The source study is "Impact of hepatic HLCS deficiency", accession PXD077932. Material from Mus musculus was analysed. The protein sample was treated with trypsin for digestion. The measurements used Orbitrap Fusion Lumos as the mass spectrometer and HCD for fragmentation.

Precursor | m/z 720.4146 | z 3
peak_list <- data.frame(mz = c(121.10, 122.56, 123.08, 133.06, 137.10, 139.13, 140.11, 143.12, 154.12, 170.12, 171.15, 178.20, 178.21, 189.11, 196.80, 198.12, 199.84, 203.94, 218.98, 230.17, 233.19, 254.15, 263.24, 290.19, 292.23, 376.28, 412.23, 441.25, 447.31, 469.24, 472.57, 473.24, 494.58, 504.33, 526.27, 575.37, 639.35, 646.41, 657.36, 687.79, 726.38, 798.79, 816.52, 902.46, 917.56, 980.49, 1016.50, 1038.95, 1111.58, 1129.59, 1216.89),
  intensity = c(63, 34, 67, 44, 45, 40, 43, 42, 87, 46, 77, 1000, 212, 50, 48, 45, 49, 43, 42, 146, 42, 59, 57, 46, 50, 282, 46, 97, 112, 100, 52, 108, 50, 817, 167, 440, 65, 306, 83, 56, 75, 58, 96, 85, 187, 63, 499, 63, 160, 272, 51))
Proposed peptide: EPLFGISTGNIITGLAAGAK[TMT6plex] - almost certain, 99%
Mass error: +0.9 ppm
Matched intensity: 57%
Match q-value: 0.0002
Protein: Carbamoyl-phosphate synthase [ammonia], mitochondrial (Cps1, Q8C196)
Protein positions: 288-307
Protein's organism: Mus musculus
Measured neutral mass: 2158.222 Da
Order taken from the database: E1-I6, S7-G9, G14-L15
Assigned peaks:
m/z 376.28: y1 +K[TMT6plex]
m/z 447.31: y2 +A
m/z 504.33: y3 +G
m/z 575.37: y4 +A
m/z 646.41: y5 +A
m/z 816.52: y7 +GL
m/z 917.56: y8 +T
m/z 657.36: b6
m/z 902.46: b9 +STG
m/z 1016.50: b10 +N
m/z 1129.59: b11 +I
m/z 469.24: b4-H2O
m/z 526.27: b5-H2O
m/z 639.35: b6-H2O
m/z 726.38: b7-H2O
m/z 1111.58: b11-H2O
m/z 230.17: tag ion